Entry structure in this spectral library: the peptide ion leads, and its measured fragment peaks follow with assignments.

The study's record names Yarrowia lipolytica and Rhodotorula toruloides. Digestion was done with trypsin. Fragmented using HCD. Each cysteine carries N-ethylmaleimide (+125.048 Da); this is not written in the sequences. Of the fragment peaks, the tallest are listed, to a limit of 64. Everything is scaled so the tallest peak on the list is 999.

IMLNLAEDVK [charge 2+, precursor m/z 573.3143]
(110.070;31)
(120.080;121)
(129.102;52) (y1-H2O)
(130.086;23) (y1-NH3)
(136.074;98)
(141.422;23)
(142.154;22)
(147.111;73) (y1)
(169.132;224)
(175.117;59)
(177.280;25)
(178.310;58)
(178.327;63)
(185.148;33)
(185.163;451)
(187.143;43)
(197.128;38)
(201.122;51)
(213.158;234)
(217.135;378) (a2)
(227.174;30)
(228.132;28)
(229.118;36)
(245.076;43)
(245.131;193) (b2)
(246.179;52) (y2)
(249.895;33)
(276.154;62)
(310.178;29)
(313.150;37)
(328.186;98)
(358.160;75)
(389.241;35)
(415.169;51)
(443.731;35)
(457.226;92)
(488.286;45)
(545.294;43)
(561.289;111) (y5)
(575.313;312)
(674.371;95) (y6)
(688.398;166)
(729.880;50)
(739.367;49)
(771.467;42)
(788.409;176) (y7)
(817.436;153)
(886.440;53)
(901.497;437) (y8)
(932.468;999)
(1032.540;159) (y9)
(1045.548;98)
Posterior probability: 99%

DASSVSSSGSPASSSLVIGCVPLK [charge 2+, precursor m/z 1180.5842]
(118.943;43)
(125.286;44)
(131.176;201)
(131.188;106)
(152.100;74)
(178.309;207)
(178.329;233)
(187.071;57) (b2)
(255.500;59)
(271.803;63)
(325.116;87)
(343.123;192) (b4-H2O)
(357.248;348) (y3)
(374.171;73)
(442.192;174) (b5-H2O)
(487.262;124)
(581.293;170)
(704.574;71)
(741.398;403) (y6)
(816.408;158)
(829.331;131)
(854.481;253) (y7)
(953.551;125) (y8)
(963.487;127)
(1034.514;168)
(1162.604;114)
(1240.708;164) (y11)
(1242.252;69)
(1327.725;78) (y12)
(1495.818;999) (y14)
(1582.862;145) (y15)
(1639.857;227) (y16)
(1726.908;174) (y17)
(1813.948;107) (y18)
(1858.549;75)
(1900.968;198) (y19)
Posterior probability: 99%

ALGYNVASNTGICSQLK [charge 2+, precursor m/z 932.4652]
(126.377;21)
(136.075;55) (immonium Y)
(147.113;23) (y1)
(157.132;89) (a2)
(178.309;75)
(178.329;96)
(185.127;41) (b2)
(193.096;29)
(242.148;108) (b3)
(260.196;41) (y2)
(278.112;35) (internal YN)
(335.133;90) (internal GYN)
(377.219;79)
(434.196;45)
(474.234;86)
(475.284;64) (y4)
(477.753;29)
(488.211;43)
(502.227;73) (b5-NH3)
(505.236;54)
(573.299;80)
(590.335;40)
(601.300;73) (b6-NH3)
(618.323;138) (b6)
(689.365;88) (b7)
(703.341;146) (y5)
(873.441;143) (y7)
(923.458;56) (precursor-H2O²⁺)
(974.488;152) (y8)
(1088.541;178) (y9)
(1175.568;500) (y10)
(1228.602;72) (y11-H2O)
(1246.281;40)
(1246.607;999) (y11)
(1345.677;186) (y12)
(1459.722;230) (y13)
(1679.773;45) (y15)
Posterior probability: 99%

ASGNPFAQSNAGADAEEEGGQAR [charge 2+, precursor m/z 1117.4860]
(143.665;42)
(148.219;365)
(171.202;44)
(175.117;57) (y1)
(178.323;123)
(217.131;110)
(245.127;116) (internal PF)
(246.154;57) (y2)
(266.993;60)
(316.165;68) (internal PFA)
(330.140;109) (b4)
(342.445;51)
(410.166;124) (b5-NH3)
(431.232;62) (y4)
(444.224;76) (internal PFAQ)
(458.191;62)
(488.257;200) (y5)
(557.236;192) (b6-NH3)
(574.250;63)
(575.264;62)
(617.299;142) (y6)
(628.275;182) (b7-NH3)
(645.297;201) (b7)
(746.343;124) (y7)
(756.331;67) (b8-NH3)
(773.359;98) (b8)
(774.372;59)
(875.385;106) (y8)
(908.092;63)
(920.862;60)
(944.411;138) (y19-NH3²⁺)
(946.421;236) (y9)
(952.921;195) (y19²⁺)
(953.421;999)
(974.432;73) (b10)
(1028.443;68) (b11-NH3)
(1045.458;87) (b11)
(1061.451;206) (y10)
(1100.457;90)
(1108.996;119)
(1109.475;189)
(1132.501;67) (y11)
(1133.494;75) (y11+i)
(1189.508;392) (y12)
(1190.508;419) (y12+i)
(1260.540;246) (y13)
(1261.546;270) (y13+i)
(1374.580;117) (y14)
(1375.586;216)
(1417.536;62)
(1461.622;237) (y15)
(1462.618;535)
(1573.663;87)
(1589.660;158) (y16)
(1590.660;300) (y16+i)
(1626.640;65)
(1660.686;120) (y17)
(1661.725;303)
(1905.850;90)
Posterior probability: 99%

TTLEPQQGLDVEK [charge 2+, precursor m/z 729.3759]
(112.610;25)
(130.085;32) (y1-NH3)
(147.112;26) (y1)
(157.096;20)
(175.106;50) (a2)
(185.091;91) (b2-H2O)
(187.143;24) (internal TL-CO)
(203.101;99) (b2)
(213.086;15)
(215.138;50) (internal TL)
(226.117;30) (internal PQ)
(243.133;108) (internal LE)
(254.148;17)
(258.144;16) (y2-H2O)
(276.154;30) (y2)
(298.175;268) (b3-H2O)
(314.135;14)
(315.128;20)
(316.185;45) (b3)
(328.151;18)
(337.149;15)
(344.182;17) (internal TLE)
(354.175;30) (internal PQQ)
(358.160;28)
(375.222;27) (y3)
(383.192;17)
(391.194;15)
(397.171;19)
(414.197;16) (internal QGLD)
(417.232;40) (a4)
(427.218;37) (b4-H2O)
(445.228;100) (b4)
(490.250;38) (y4)
(498.753;28) (y9-NH3²⁺)
(507.266;334) (y9²⁺)
(507.352;13)
(522.233;17)
(524.283;16) (internal PQQGL)
(571.788;16) (y10²⁺)
(603.344;29)
(610.320;16)
(630.278;14)
(639.308;56) (internal PQQGLD)
(660.355;86) (y6)
(701.355;100)
(704.321;28)
(720.357;31)
(721.395;15)
(738.378;21)
(770.399;15) (y7-H2O)
(771.386;39) (y7-NH3)
(788.411;40) (y7)
(867.419;37)
(899.443;20) (y8-NH3)
(900.438;107)
(916.469;22) (y8)
(995.514;20) (y9-H2O)
(996.493;24) (y9-NH3)
(1001.485;37)
(1013.524;999) (y9)
(1124.556;58) (y10-H2O)
(1142.564;132) (y10)
(1215.593;18)
(1255.649;98) (y11)
Posterior probability: 99%